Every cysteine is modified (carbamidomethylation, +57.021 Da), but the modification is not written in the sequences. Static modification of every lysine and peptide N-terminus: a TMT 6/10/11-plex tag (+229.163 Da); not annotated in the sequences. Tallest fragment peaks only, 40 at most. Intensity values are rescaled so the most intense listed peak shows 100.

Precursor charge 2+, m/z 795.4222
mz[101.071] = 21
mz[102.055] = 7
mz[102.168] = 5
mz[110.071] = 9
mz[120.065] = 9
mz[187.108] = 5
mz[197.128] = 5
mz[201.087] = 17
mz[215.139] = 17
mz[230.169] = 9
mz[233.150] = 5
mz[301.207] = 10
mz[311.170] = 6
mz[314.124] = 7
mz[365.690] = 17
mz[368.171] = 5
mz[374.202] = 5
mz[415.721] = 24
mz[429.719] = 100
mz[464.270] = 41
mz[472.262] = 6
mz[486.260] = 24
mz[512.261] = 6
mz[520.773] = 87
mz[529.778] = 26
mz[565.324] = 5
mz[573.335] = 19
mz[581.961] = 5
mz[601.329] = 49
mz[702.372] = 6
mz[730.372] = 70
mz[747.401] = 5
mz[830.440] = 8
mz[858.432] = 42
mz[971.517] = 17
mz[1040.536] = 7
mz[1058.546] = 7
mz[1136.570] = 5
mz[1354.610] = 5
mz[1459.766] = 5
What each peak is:
m/z 120.07: y(1) +T
m/z 233.15: y(2) +I
m/z 301.21: b(1) +A
m/z 464.27: b(2) +Y
m/z 601.33: b(3) +H
m/z 730.37: b(4) +E
m/z 858.43: b(5) +Q
m/z 971.52: b(6) +L
m/z 486.26: b(6)++
m/z 1058.55: b(7) +S
m/z 529.78: b(7)++
m/z 102.06: y(1)-H2O
m/z 215.14: y(2)-H2O
m/z 1040.54: b(7)-H2O
m/z 520.77: b(7)-H2O++
m/z 573.34: a(3)
m/z 702.37: a(4)
m/z 830.44: a(5)
m/z 187.11: internal-SV
m/z 201.09: internal-AE
m/z 101.07: Imm-Q
m/z 110.07: Imm-H
m/z 230.17: whole tag
Ranking:
  AYHEQLSVAEIT [very strong]
Mods: only the fixed ones; Molecular formula: C68[13C]4H113N16[15N]O23; Monoisotopic mass: 1588.8300 Da; Mass error: -0.1 ppm; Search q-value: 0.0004; Cleavage: one end was not made by the enzyme; Stretches of unproven order: V8-E10

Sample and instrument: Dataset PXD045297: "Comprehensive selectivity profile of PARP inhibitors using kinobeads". The sample was prepared from Homo sapiens. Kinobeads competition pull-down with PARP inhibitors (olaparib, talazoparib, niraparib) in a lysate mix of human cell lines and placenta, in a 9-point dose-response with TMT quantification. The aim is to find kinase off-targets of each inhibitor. Sample conditions: material: lysate mix of HEK293, K-562, HepG2 cells and placenta; method: kinobeads pull-down, TMT labelled. For digestion, trypsin was used.